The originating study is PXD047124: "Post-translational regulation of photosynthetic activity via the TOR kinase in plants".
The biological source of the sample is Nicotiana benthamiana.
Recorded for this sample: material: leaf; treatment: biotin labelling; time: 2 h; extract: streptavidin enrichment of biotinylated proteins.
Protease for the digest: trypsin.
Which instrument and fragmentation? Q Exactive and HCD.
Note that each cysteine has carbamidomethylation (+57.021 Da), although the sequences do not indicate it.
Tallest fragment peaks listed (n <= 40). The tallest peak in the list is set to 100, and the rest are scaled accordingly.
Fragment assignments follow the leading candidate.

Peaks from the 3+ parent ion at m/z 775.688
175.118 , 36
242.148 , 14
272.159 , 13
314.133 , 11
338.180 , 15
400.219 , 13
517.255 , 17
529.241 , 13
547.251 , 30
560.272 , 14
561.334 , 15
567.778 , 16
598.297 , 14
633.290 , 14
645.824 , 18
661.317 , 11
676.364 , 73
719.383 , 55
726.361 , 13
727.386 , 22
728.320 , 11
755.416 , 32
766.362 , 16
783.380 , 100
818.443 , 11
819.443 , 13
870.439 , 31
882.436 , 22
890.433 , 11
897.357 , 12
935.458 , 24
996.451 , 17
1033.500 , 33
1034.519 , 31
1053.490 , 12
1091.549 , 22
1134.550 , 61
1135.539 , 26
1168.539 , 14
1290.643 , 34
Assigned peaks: 175.118 y1; 338.180 y2; 598.297 y4; 726.361 y5; 783.380 y6; 882.436 y7; 1168.539 y10; 272.159 b3; 400.219 b4; 547.251 b5; 719.383 y6-CH4SO; 766.362 y6-NH3; 818.443 y7-CH4SO; 529.241 b5-H2O; 314.133 internal PES
Proposed sequence: SAIQM(ox)PESPAEDGNVGQM(ox)LYR - 0.99
Elemental formula: C96H153N27O36S2
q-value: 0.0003
Measured neutral mass: 2324.042 Da